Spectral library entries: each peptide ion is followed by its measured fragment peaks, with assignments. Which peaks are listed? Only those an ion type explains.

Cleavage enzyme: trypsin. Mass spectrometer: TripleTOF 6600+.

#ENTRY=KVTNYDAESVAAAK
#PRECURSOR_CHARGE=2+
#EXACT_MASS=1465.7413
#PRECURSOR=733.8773
M/Z|Relative intensity|Annotation
136.0784|17|Imm-Y
546.3192|40|y6
606.3300|40|b5
725.3724|40|parent-NH3^2
1008.4858|40|b9
1024.5007|80|y10
1107.5217|17|b10
1138.5284|40|y11
1178.5787|17|b11
1222.5483|17|y12-NH3
1239.5918|100|y12
1338.6615|18|y13
//
Reliability: 0.99

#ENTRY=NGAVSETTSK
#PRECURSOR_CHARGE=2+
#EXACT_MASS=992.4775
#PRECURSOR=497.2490
M/Z|Relative intensity|Annotation
144.0765|8|a2
147.1124|4|y1
155.0474|4|b2-NH3
172.0717|28|b2
215.1172|6|a3
225.0966|4|b3-H2O
226.0815|17|b3-NH3
243.1078|54|b3
335.1885|8|y3
342.1788|19|b4
436.2387|9|y4
541.2300|4|b6-NH3
565.2750|19|y5
652.3118|100|y6
751.3828|86|y7
822.4243|24|y8
879.4386|11|y9
//
Reliability: 0.90